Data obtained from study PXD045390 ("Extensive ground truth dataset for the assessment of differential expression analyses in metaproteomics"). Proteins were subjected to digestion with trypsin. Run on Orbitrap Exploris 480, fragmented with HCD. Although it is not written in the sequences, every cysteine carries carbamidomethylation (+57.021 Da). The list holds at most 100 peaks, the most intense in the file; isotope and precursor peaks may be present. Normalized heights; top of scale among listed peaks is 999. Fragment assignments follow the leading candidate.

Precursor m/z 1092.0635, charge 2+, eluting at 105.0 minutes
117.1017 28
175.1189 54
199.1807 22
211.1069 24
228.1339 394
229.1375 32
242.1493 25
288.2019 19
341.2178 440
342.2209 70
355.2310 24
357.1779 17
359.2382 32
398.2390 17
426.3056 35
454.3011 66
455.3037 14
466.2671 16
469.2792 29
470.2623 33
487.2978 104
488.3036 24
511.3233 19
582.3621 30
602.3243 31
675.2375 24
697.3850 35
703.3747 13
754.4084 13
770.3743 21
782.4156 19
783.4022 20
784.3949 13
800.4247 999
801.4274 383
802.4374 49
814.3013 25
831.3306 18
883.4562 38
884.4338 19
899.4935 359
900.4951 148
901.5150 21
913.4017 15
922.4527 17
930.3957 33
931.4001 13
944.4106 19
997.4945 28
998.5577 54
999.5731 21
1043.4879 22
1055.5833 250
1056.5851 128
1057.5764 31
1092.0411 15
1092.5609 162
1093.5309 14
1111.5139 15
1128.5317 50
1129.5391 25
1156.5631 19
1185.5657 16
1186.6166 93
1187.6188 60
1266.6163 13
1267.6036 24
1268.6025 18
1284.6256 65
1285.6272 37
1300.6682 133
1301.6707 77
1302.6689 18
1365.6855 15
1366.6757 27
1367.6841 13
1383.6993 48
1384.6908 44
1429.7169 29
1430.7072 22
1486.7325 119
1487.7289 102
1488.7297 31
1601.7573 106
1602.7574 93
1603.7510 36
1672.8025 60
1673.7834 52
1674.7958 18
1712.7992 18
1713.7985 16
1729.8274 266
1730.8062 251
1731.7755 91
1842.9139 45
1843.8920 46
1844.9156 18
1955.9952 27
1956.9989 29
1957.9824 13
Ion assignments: 175.1189 y1 +R | 288.2019 y2 +L | 359.2382 y3 +A | 487.2978 y4 +Q | 602.3243 y5 +D | 703.3747 y6 +T | 800.4247 y7 +P | 899.4935 y8 +V | 998.5577 y9 +V | 1055.5833 y10 +G | 1186.6166 y11 +M | 1300.6682 y12 +N | 1429.7169 y13 +E | 1486.7325 y14 +G | 1601.7573 y15 +D | 1672.8025 y16 +A | 1729.8274 y17 +G | 1842.9139 y18 +I | 1955.9952 y19 +L | 228.1339 b2 +VQ | 341.2178 b3 +L | 454.3011 b4 +I | 511.3233 b5 +G | 582.3621 b6 +A | 697.3850 b7 +D | 754.4084 b8 +G | 883.4562 b9 +E | 997.4945 b10 +N | 1128.5317 b11 +M | 1185.5657 b12 +G | 1284.6256 b13 +V | 1383.6993 b14 +V | 782.4156 y7-H2O | 783.4022 y7-NH3 | 1712.7992 y17-NH3 | 211.1069 b2-NH3 | 1111.5139 b11-NH3 | 1266.6163 b13-H2O | 1267.6036 b13-NH3 | 1365.6855 b14-H2O | 1366.6757 b14-NH3 | 426.3056 a4 | 242.1493 internal QL | 355.2310 internal QLI | 357.1779 internal IGAD | 229.1375 b2 M+1 | 342.2209 b3 M+1 | 455.3037 b4 M+1 | 488.3036 y4 M+1 | 801.4274 y7 M+1 | 802.4374 y7 M+2 | 900.4951 y8 M+1 | 1056.5851 y10 M+1 | 1129.5391 b11 M+1 | 1187.6188 y11 M+1 | 1268.6025 b13-NH3 M+1 | 1285.6272 b13 M+1 | 1301.6707 y12 M+1 | 1302.6689 y12 M+2 | 1367.6841 b14-NH3 M+1 | 1384.6908 b14 M+1 | 1487.7289 y14 M+1 | 1488.7297 y14 M+2 | 1602.7574 y15 M+1 | 1603.7510 y15 M+2 | 1713.7985 y17-NH3 M+1 | 1956.9989 y19 M+1
Sequence: VQLIGADGENMGVVPTDQALR - 99%
Modifications: none
Elemental formula: C92H155N27O32S
Calculated mass: 2182.1052 Da
Bond coverage: 19 of 20
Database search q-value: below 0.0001
Observed mass: 2182.112 Da
Residues the ladder does not order: V1-Q2